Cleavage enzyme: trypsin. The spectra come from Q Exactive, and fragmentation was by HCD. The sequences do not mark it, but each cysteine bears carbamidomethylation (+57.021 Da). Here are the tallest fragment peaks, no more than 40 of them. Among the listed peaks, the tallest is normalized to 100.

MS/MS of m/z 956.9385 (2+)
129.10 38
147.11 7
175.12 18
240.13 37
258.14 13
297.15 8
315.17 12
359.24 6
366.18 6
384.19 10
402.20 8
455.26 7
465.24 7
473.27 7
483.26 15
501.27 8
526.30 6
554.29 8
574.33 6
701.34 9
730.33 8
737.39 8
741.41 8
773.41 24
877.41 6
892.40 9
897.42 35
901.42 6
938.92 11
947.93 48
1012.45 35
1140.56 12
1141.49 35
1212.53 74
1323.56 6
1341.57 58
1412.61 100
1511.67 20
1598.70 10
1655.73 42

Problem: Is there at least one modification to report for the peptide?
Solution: No.

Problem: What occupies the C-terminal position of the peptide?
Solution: Residue: arginine (R).

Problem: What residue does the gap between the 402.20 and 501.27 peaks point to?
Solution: The interval measures 99.07 and matches valine (V), residue mass 99.07.

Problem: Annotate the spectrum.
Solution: y1 at 175.12; b2-H2O at 240.13; b2 at 258.14; b3-H2O at 297.15; b3 at 315.17; y3 at 359.24; b4-H2O at 384.19; b4 at 402.20; a5 at 473.27; b5-H2O at 483.26; b5 at 501.27; b6-H2O at 554.29; y5 at 574.33; b7 at 701.34; y6 at 737.39; y7 at 897.42; b9 at 901.42; parent-H2O(2+) at 947.93; y8 at 1012.45; y9 at 1141.49; y10 at 1212.53; y11-H2O at 1323.56; y11 at 1341.57; y12 at 1412.61; y13 at 1511.67; y14 at 1598.70; y15 at 1655.73

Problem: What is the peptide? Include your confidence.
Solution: EKGSVAEAEDCYNTALR (confidence 99%)

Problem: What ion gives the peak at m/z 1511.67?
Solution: m/z 1511.67 = y13; the last 13 residues (VAEAEDCYNTALR), charge 1+.